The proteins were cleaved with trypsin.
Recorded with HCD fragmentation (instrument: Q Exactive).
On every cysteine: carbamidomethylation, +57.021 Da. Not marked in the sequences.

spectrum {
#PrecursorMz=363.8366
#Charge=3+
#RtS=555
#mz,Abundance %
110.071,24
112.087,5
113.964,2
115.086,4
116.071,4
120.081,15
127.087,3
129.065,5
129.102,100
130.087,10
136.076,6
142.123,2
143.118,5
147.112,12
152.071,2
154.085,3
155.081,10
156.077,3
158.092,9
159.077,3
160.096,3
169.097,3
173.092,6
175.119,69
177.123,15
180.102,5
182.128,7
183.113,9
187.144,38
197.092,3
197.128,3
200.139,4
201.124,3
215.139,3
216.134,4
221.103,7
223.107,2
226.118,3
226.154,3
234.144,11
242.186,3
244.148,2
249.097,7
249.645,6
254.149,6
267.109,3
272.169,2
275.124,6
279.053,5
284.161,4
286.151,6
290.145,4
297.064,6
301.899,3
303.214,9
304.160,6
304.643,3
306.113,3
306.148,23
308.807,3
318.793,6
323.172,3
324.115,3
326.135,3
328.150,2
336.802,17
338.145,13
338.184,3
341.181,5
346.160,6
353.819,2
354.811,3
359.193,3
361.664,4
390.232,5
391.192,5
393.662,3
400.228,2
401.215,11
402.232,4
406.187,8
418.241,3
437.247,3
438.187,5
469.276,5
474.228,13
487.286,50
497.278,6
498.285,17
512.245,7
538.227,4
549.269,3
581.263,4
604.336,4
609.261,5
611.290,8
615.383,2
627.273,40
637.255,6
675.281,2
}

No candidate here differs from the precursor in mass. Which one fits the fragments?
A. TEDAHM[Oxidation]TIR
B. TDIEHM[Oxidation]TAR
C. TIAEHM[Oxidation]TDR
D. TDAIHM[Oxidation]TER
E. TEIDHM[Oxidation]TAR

The answer is C.

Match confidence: confident
Assigned peaks:
- 175.119: y1
- 290.145: y2
- 391.192: y3
- 538.227: y4
- 675.281: y5
- 338.145: y5++
- 438.187: y7++
- 215.139: b2
- 158.092: y1-NH3
- 474.228: y4-CH4SO
- 611.290: y5-CH4SO
- 306.148: y5-CH4SO++
- 393.662: y6-H2O++
- 406.187: y7-CH4SO++
- 197.128: b2-H2O
- 187.144: a2
- 110.071: imm. H
- 112.087: imm. R-NH3